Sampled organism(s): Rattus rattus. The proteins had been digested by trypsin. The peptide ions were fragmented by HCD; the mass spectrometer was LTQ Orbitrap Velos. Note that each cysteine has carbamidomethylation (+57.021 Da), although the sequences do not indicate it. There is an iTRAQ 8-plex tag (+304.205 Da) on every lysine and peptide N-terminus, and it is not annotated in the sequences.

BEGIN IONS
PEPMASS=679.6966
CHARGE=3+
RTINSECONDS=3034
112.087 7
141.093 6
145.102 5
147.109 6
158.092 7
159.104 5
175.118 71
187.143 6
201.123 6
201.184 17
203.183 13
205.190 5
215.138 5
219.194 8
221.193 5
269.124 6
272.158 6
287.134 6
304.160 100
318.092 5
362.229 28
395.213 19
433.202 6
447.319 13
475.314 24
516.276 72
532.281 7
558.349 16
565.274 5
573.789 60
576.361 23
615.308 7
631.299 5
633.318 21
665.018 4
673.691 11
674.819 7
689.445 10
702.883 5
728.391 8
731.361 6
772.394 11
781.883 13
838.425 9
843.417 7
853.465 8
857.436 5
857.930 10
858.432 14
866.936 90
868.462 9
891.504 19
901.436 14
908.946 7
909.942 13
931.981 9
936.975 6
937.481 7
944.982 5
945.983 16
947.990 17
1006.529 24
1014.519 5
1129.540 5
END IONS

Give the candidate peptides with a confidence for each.
GLTLSDDLERTVEER
Reliability: secure

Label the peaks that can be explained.
R-NH3 immonium: 112.087
y1-NH3: 158.092
y1: 175.118
internal LT-CO: 187.143
internal LS: 201.123
internal LT: 215.138
y2-NH3: 287.134
y2: 304.160
internal SDD: 318.092
b1: 362.229
y6++: 395.213
y3: 433.202
a2: 447.319
b2: 475.314
y8++: 516.276
b3-H2O: 558.349
y9-NH3++: 565.274
y9++: 573.789
b3: 576.361
y5-H2O: 615.308
y10++: 631.299
y5: 633.318
precursor-H2O+++: 673.691
y11++: 674.819
b4: 689.445
b10++: 702.883
y12++: 731.361
y6-NH3: 772.394
y13++: 781.883
y14++: 838.425
b6: 891.504
y7-NH3: 901.436
b14++: 931.981
b7: 1006.529
y8-NH3: 1014.519
y9-NH3: 1129.540

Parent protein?
Eukaryotic translation initiation factor 5 (Eif5, Q07205, Rattus norvegicus), residues 223 to 237; it is shared, with other genes numbering 2.

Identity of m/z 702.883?
The ion at m/z 702.883 is b10++, corresponding to the first 10 residues (GLTLSDDLER), charge 2+.

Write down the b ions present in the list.
b1, b2, b3, b4, b6, b7, b10 and b14.